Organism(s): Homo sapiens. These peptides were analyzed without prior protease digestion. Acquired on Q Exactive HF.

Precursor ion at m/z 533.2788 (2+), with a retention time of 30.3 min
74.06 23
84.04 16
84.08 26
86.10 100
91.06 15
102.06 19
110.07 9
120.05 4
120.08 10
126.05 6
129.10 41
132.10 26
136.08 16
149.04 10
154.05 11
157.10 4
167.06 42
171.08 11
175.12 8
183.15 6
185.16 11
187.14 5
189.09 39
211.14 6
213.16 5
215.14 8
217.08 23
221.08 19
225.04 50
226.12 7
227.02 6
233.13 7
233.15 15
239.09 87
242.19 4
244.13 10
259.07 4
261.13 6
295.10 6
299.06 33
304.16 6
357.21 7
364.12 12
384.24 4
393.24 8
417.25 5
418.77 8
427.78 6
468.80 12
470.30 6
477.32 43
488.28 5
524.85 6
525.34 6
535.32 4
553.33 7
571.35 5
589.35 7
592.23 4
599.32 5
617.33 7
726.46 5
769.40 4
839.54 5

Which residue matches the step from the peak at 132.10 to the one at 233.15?
The difference is 101.05, which corresponds to threonine (T), residue mass 101.05.

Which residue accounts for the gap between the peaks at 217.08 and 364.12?
They sit 147.04 apart, and that matches methionine (M) with oxidation (residue mass 147.04).

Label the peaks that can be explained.
imm T at 74.06; imm E-H2O at 84.04; imm K-NH3 at 84.08; imm L/I at 86.10; imm E at 102.06; y_1 at 132.10; a_2 at 189.09; y_2-H2O at 215.14; b_2 at 217.08; y_2 at 233.15; int(IDK) at 357.21; b_3 at 364.12; int(IDKL) at 470.30; y_5-H2O at 571.35; y_5 at 589.35; b_5 at 592.23

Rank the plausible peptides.
  SEM(ox)IDKLTL (99%)

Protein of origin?
ATP synthase F(1) complex subunit gamma, mitochondrial (ATP5F1C, P36542), residues 265 to 273.

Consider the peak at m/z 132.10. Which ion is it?
The signal at m/z 132.10 is annotated y_1: the last residue (L), charge 1+.

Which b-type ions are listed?
b2, b3 and b5.

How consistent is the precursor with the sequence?
Calculated m/z: 533.2785; error: +0.6 ppm.